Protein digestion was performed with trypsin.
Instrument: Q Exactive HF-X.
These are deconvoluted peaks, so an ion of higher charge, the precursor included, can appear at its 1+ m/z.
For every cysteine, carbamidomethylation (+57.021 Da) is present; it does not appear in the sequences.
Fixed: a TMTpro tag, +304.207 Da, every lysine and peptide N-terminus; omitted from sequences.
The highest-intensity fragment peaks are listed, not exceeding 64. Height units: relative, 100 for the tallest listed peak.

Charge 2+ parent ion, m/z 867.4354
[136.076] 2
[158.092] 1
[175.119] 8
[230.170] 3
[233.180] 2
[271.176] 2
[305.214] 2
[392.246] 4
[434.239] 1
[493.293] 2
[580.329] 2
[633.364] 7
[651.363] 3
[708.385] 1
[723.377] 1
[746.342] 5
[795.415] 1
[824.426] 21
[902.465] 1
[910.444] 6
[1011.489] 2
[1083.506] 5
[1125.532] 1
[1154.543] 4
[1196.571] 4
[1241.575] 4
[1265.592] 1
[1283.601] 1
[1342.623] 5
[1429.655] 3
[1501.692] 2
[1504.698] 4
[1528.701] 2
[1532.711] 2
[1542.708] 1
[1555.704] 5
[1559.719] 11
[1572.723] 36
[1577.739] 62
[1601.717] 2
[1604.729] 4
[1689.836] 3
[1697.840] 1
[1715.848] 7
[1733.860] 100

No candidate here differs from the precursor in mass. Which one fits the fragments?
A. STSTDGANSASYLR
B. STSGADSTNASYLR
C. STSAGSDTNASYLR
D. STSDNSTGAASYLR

Option C, STSAGSDTNASYLR.

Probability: 99%
Peak identities: 1733.86 is p, 824.43 is y7, 175.12 is y1, 910.44 is b7, 1342.62 is y13, 1083.51 is y10, 392.25 is b1, 1241.58 is y12, 1196.57 is b10, 1154.54 is y11, 651.36 is b4, 305.21 is intact tag, 1011.49 is b8, 580.33 is b3, 271.18 is y2-NH3, 493.29 is b2, 136.08 is immonium Y, 1125.53 is b9, 708.39 is b5, 1283.60 is b11, 795.42 is b6, 1265.59 is b11-H2O, 158.09 is y1-NH3, 723.38 is y6, 434.24 is y3-NH3